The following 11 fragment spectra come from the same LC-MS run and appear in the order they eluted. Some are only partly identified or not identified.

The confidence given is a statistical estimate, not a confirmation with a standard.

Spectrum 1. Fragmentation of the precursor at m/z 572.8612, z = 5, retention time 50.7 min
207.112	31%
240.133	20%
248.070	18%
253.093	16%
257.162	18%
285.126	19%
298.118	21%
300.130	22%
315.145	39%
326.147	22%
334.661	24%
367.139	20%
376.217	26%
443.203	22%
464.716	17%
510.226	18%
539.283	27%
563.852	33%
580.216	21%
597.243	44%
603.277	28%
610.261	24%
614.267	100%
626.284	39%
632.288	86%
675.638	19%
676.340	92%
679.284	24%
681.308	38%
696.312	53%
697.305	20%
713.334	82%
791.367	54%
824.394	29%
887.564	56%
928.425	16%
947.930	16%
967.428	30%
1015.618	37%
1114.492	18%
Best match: unidentified

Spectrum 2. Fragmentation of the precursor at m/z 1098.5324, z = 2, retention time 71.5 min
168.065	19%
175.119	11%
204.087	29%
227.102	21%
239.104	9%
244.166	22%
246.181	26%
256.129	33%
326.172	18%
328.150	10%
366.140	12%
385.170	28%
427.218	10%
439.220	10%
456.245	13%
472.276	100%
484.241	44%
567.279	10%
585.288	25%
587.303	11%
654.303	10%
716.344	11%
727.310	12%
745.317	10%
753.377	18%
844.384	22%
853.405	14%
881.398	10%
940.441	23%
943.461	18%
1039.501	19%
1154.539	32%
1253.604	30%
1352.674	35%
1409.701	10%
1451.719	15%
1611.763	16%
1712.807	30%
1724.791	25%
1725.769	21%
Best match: [+57.0215]-TPEVTC[+57.0215]VVVDVSHEDPEVK
Probability correct: 0.75
Next best: n/a
Annotated peaks:
168.065	19% = ?
175.119	11% = ?
204.087	29% = ?
227.102	21% = int(PE)
239.104	9% = ?
244.166	22% = ?
246.181	26% = y2
256.129	33% = b2
326.172	18% = int(PEV)
328.150	10% = ?
366.140	12% = ?
385.170	28% = b3
427.218	10% = int(PEVT)
439.220	10% = ?
456.245	13% = a4
472.276	100% = y4
484.241	44% = b4
567.279	10% = b5-H2O
585.288	25% = b5
587.303	11% = y5
654.303	10% = ?
716.344	11% = y6
727.310	12% = b6-H2O
745.317	10% = b6
753.377	18% = ?
844.384	22% = b7
853.405	14% = y7
881.398	10% = ?
940.441	23% = y8
943.461	18% = b8
1039.501	19% = y9
1154.539	32% = y10
1253.604	30% = y11
1352.674	35% = y12
1409.701	10% = ?
1451.719	15% = y13
1611.763	16% = y14
1712.807	30% = y15
1724.791	25% = b15
1725.769	21% = ?

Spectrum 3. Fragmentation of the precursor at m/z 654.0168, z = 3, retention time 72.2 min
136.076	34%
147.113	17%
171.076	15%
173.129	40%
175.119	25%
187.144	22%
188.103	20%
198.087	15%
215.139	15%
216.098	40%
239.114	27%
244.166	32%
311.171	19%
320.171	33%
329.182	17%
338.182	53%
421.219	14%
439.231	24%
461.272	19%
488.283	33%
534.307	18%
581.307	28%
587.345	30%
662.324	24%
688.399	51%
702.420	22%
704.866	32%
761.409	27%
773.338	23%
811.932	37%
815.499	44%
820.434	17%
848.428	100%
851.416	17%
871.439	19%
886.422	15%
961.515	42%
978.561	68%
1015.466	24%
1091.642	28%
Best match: SLHTLFGDKLC[+57.0215]TVAT[+27.9949]LR
Probability correct: 0.85
Next best: n/a
Mods: carbamidomethylation on C11 and formylation on T15
Share of listed intensity explained: 52%
Stretches of unproven order: S1-H3, F6-D8, T12-V13, A14-L16
Annotated peaks:
136.076	34% = ?
147.113	17% = ?
171.076	15% = ?
173.129	40% = a2
175.119	25% = y1
187.144	22% = int(TL-CO)
188.103	20% = ?
198.087	15% = ?
215.139	15% = int(TL)
216.098	40% = ?
239.114	27% = int(HT)
244.166	32% = ?
311.171	19% = ?
320.171	33% = b3-H2O
329.182	17% = ?
338.182	53% = b3
421.219	14% = b4-H2O
439.231	24% = b4
461.272	19% = ?
488.283	33% = y4
534.307	18% = b5-H2O
581.307	28% = ?
587.345	30% = ?
662.324	24% = ?
688.399	51% = y6
702.420	22% = ?
704.866	32% = y12++
761.409	27% = y13++
773.338	23% = ?
811.932	37% = y14++
815.499	44% = ?
820.434	17% = ?
848.428	100% = y7
851.416	17% = ?
871.439	19% = b8
886.422	15% = ?
961.515	42% = y8
978.561	68% = ?
1015.466	24% = ?
1091.642	28% = ?

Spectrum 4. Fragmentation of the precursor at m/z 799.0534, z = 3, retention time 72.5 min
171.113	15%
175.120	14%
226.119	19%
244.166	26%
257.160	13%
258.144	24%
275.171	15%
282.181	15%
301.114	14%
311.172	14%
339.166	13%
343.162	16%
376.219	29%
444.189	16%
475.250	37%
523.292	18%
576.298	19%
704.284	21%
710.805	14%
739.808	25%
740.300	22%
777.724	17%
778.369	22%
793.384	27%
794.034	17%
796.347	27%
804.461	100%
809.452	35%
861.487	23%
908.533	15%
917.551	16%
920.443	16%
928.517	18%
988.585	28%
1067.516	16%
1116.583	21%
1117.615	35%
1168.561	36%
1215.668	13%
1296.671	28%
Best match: [+42.0106]-KGDTFSC[+57.0215]M[+15.9949]VGHEALPLAFTQK
Probability correct: 0.35
Next best: n/a
Annotated peaks:
171.113	15% = b1
175.120	14% = ?
226.119	19% = ?
244.166	26% = ?
257.160	13% = y2-H2O
258.144	24% = y2-NH3
275.171	15% = y2
282.181	15% = int(ALP)
301.114	14% = ?
311.172	14% = ?
339.166	13% = ?
343.162	16% = b3
376.219	29% = y3
444.189	16% = ?
475.250	37% = ?
523.292	18% = y4
576.298	19% = ?
704.284	21% = b12++
710.805	14% = ?
739.808	25% = b13++
740.300	22% = ?
777.724	17% = precursor-CH4SO+++
778.369	22% = ?
793.384	27% = precursor-NH3+++
794.034	17% = ?
796.347	27% = b14++
804.461	100% = y7
809.452	35% = ?
861.487	23% = ?
908.533	15% = ?
917.551	16% = y8
920.443	16% = ?
928.517	18% = ?
988.585	28% = y9
1067.516	16% = ?
1116.583	21% = ?
1117.615	35% = y10
1168.561	36% = ?
1215.668	13% = ?
1296.671	28% = ?

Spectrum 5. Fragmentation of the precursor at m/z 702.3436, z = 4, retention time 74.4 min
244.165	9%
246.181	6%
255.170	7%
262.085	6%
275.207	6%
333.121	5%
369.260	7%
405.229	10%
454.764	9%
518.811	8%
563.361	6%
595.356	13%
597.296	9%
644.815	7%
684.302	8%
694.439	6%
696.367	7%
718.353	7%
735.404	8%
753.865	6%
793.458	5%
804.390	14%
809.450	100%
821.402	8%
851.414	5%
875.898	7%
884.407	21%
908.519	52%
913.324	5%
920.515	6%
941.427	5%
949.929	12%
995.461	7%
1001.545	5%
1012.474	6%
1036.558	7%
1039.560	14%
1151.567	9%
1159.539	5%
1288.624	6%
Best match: LVRPEVDVMC[+57.0215]TAFHDNEET[+27.9949]FLKK
Probability correct: 0.60
Next best: LVRPEVDVMC[+57.0215]TAFHDNEETFLK[+27.9949]K, probability 0.20
The doubt is over which residue is modified.
Annotated peaks, assuming the first:
244.165	9% = ?
246.181	6% = ?
255.170	7% = ?
262.085	6% = int(C[+57.0215]T)
275.207	6% = y2
333.121	5% = int(C[+57.0215]TA)
369.260	7% = b3
405.229	10% = b7++
454.764	9% = b8++
518.811	8% = ?
563.361	6% = ?
595.356	13% = b5
597.296	9% = ?
644.815	7% = y10++
684.302	8% = ?
694.439	6% = ?
696.367	7% = ?
718.353	7% = y11++
735.404	8% = ?
753.865	6% = y12++
793.458	5% = y6
804.390	14% = y13++
809.450	100% = b7
821.402	8% = ?
851.414	5% = ?
875.898	7% = y14-NH3++
884.407	21% = y14++
908.519	52% = b8
913.324	5% = ?
920.515	6% = ?
941.427	5% = ?
949.929	12% = y15++
995.461	7% = ?
1001.545	5% = ?
1012.474	6% = ?
1036.558	7% = ?
1039.560	14% = b9
1151.567	9% = y9
1159.539	5% = ?
1288.624	6% = y10

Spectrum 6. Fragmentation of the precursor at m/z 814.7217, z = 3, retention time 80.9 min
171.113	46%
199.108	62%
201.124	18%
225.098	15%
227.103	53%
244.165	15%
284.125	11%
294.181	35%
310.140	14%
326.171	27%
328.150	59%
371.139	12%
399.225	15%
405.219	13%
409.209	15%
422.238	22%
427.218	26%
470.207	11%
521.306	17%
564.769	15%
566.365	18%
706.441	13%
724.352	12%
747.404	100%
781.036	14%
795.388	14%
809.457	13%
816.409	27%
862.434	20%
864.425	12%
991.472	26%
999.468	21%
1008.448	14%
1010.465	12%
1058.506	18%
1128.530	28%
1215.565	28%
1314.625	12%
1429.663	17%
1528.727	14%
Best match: TPEVT[+27.9949]C[+57.0215]VVVDVSHEDPEVQFK
Probability correct: 0.85
Next best: n/a
Mods: formylation on T5 and carbamidomethylation on C6
Share of listed intensity explained: 75%
Stretches of unproven order: T5-V8, P16-E17, F20-K21
Annotated peaks:
171.113	46% = a2
199.108	62% = b2
201.124	18% = ?
225.098	15% = int(SH)
227.103	53% = int(PE)
244.165	15% = ?
284.125	11% = ?
294.181	35% = y2
310.140	14% = b3-H2O
326.171	27% = int(PEV)
328.150	59% = b3
371.139	12% = ?
399.225	15% = a4
405.219	13% = ?
409.209	15% = b4-H2O
422.238	22% = y3
427.218	26% = b4
470.207	11% = ?
521.306	17% = y4
564.769	15% = y9++
566.365	18% = ?
706.441	13% = ?
724.352	12% = ?
747.404	100% = y6
781.036	14% = y20+++
795.388	14% = ?
809.457	13% = ?
816.409	27% = ?
862.434	20% = y7
864.425	12% = ?
991.472	26% = y8
999.468	21% = y17-H2O++
1008.448	14% = ?
1010.465	12% = ?
1058.506	18% = ?
1128.530	28% = b10
1215.565	28% = y10
1314.625	12% = b12
1429.663	17% = y12
1528.727	14% = y13

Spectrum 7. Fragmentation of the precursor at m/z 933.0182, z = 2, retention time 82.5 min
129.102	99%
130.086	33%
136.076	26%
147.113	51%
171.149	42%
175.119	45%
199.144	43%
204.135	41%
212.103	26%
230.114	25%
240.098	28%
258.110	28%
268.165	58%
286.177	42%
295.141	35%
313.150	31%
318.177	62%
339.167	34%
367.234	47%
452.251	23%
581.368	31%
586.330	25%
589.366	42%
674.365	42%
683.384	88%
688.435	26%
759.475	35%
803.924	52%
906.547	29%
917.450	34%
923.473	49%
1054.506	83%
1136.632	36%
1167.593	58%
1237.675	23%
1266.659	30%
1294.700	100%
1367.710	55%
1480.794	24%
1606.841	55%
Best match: none found

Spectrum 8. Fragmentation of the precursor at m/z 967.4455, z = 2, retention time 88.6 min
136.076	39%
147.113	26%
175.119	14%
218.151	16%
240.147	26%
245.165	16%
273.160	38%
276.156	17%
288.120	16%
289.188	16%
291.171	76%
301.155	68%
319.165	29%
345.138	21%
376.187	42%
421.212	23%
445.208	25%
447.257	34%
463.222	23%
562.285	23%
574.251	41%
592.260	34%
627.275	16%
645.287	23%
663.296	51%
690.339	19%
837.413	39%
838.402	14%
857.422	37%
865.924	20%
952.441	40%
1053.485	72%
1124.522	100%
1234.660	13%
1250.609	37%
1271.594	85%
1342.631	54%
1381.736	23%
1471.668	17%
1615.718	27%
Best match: [+42.0106]-LYGSEAFATDFQDSAAAK
Probability correct: 0.85
Next best: n/a
Mods: acetylation on the N-terminus
Share of listed intensity explained: 78%
Stretches of unproven order: L1-Y2, S14-A15
Annotated peaks:
136.076	39% = Y immonium
147.113	26% = y1
175.119	14% = ?
218.151	16% = y2
240.147	26% = ?
245.165	16% = ?
273.160	38% = ?
276.156	17% = ?
288.120	16% = int(SEA)
289.188	16% = y3
291.171	76% = a2
301.155	68% = b2-H2O
319.165	29% = b2
345.138	21% = int(GSEA)
376.187	42% = b3
421.212	23% = ?
445.208	25% = b4-H2O
447.257	34% = y5
463.222	23% = b4
562.285	23% = y6
574.251	41% = b5-H2O
592.260	34% = b5
627.275	16% = ?
645.287	23% = b6-H2O
663.296	51% = b6
690.339	19% = y7
837.413	39% = y8
838.402	14% = ?
857.422	37% = ?
865.924	20% = ?
952.441	40% = y9
1053.485	72% = y10
1124.522	100% = y11
1234.660	13% = ?
1250.609	37% = ?
1271.594	85% = y12
1342.631	54% = y13
1381.736	23% = ?
1471.668	17% = y14
1615.718	27% = y16

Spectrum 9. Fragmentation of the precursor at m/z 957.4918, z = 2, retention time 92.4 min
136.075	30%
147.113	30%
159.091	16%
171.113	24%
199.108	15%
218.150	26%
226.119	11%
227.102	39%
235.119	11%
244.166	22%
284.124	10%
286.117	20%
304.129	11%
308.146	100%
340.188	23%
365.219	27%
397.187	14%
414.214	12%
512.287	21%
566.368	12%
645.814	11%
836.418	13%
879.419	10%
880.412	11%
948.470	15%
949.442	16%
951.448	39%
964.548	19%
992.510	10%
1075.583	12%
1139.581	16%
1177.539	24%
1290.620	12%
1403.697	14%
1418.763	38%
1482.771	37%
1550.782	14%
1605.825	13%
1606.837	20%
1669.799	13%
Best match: [+42.0106]-FNKPFVFLM[+15.9949]IEQNTK
Probability correct: 0.35
Next best: n/a
Annotated peaks:
136.075	30% = ?
147.113	30% = y1
159.091	16% = ?
171.113	24% = ?
199.108	15% = ?
218.150	26% = ?
226.119	11% = ?
227.102	39% = ?
235.119	11% = ?
244.166	22% = ?
284.124	10% = ?
286.117	20% = b2-H2O
304.129	11% = b2
308.146	100% = ?
340.188	23% = ?
365.219	27% = ?
397.187	14% = ?
414.214	12% = b3-H2O
512.287	21% = ?
566.368	12% = ?
645.814	11% = ?
836.418	13% = ?
879.419	10% = y7
880.412	11% = ?
948.470	15% = ?
949.442	16% = ?
951.448	39% = ?
964.548	19% = ?
992.510	10% = y8
1075.583	12% = y9-CH4SO
1139.581	16% = y9
1177.539	24% = ?
1290.620	12% = ?
1403.697	14% = ?
1418.763	38% = y12-CH4SO
1482.771	37% = y12
1550.782	14% = ?
1605.825	13% = ?
1606.837	20% = ?
1669.799	13% = ?

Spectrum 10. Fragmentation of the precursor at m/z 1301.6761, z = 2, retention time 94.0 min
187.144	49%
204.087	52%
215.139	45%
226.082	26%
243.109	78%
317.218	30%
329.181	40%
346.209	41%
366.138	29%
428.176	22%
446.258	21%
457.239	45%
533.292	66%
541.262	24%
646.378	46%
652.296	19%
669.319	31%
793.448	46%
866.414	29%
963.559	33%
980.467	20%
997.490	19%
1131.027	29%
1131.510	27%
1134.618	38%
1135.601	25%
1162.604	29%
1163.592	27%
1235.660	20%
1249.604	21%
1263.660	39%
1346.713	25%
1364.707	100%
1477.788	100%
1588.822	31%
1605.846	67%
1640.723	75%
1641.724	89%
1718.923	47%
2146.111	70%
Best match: TLNQPDSQLQLTT[+27.9949]GNGLFLSEGLK
Probability correct: 0.50
Next best: TLNQPDSQLQLT[+27.9949]TGNGLFLSEGLK, probability 0.35
The doubt is over which residue is modified.
Annotated peaks, assuming the first:
187.144	49% = a2
204.087	52% = ?
215.139	45% = b2
226.082	26% = ?
243.109	78% = int(NQ)
317.218	30% = y3
329.181	40% = b3
346.209	41% = ?
366.138	29% = ?
428.176	22% = int(QPDS)
446.258	21% = y4
457.239	45% = b4
533.292	66% = y5
541.262	24% = int(PDSQL)
646.378	46% = y6
652.296	19% = b6-NH3
669.319	31% = b6
793.448	46% = y7
866.414	29% = ?
963.559	33% = y9
980.467	20% = b9-NH3
997.490	19% = b9
1131.027	29% = ?
1131.510	27% = ?
1134.618	38% = y11
1135.601	25% = ?
1162.604	29% = ?
1163.592	27% = ?
1235.660	20% = ?
1249.604	21% = ?
1263.660	39% = y12
1346.713	25% = y13-H2O
1364.707	100% = y13
1477.788	100% = y14
1588.822	31% = y15-NH3
1605.846	67% = y15
1640.723	75% = ?
1641.724	89% = ?
1718.923	47% = y16
2146.111	70% = y20

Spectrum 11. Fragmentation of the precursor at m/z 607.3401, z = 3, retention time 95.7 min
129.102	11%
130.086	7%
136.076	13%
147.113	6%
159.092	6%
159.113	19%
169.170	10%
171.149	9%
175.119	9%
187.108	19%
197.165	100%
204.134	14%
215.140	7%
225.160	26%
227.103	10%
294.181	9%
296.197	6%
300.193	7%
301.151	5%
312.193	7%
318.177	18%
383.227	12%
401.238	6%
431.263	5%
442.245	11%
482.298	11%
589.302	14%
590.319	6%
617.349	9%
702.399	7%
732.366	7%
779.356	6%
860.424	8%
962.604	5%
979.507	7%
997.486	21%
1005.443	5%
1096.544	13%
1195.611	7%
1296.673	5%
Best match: [+26.0157]-VVSVLTVVHQDWLNGK
Probability correct: 0.85
Next best: n/a
Mods: an acetaldehyde adduct on the N-terminus
Share of listed intensity explained: 70%
Stretches of unproven order: V1-V2, V4-L5
Annotated peaks:
129.102	11% = y1-H2O
130.086	7% = y1-NH3
136.076	13% = ?
147.113	6% = y1
159.092	6% = W immonium
159.113	19% = ?
169.170	10% = ?
171.149	9% = ?
175.119	9% = ?
187.108	19% = y2-NH3
197.165	100% = a2
204.134	14% = y2
215.140	7% = int(LT)
225.160	26% = b2
227.103	10% = ?
294.181	9% = b3-H2O
296.197	6% = ?
300.193	7% = int(SVL)
301.151	5% = y3-NH3
312.193	7% = b3
318.177	18% = y3
383.227	12% = ?
401.238	6% = int(SVLT)
431.263	5% = y4
442.245	11% = ?
482.298	11% = ?
589.302	14% = y10-H2O++
590.319	6% = ?
617.349	9% = y5
702.399	7% = ?
732.366	7% = y6
779.356	6% = ?
860.424	8% = y7
962.604	5% = ?
979.507	7% = ?
997.486	21% = y8
1005.443	5% = ?
1096.544	13% = y9
1195.611	7% = y10
1296.673	5% = y11

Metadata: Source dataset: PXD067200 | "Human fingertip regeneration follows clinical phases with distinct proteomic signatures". Sampled organism(s): Homo sapiens. Human fingertip amputations were treated with a silicone finger cap with a reservoir from which wound fluid was collected at regular intervals during regeneration. Wound fluid proteomes were profiled by gel-based LC-MS/MS to characterize four clinically defined regeneration phases (coagulation, hypergranulation, proliferation, epithelialization). Each wound fluid sample was separated on a gel and cut into several regions that were measured separately. Wound fluid proteins separated by gel; gel regions excised, reduced, alkylated, in-gel trypsin digested; retention time peptide standards spiked; nano-LC with trap column, 90 min gradient; Q Exactive HF data-dependent acquisition, label-free. Recorded for this sample: material: wound fluid; clinical group: fingertip amputation wound; treatment: silicone finger cap. Peptides were generated by digestion with trypsin. Which instrument? Q Exactive HF.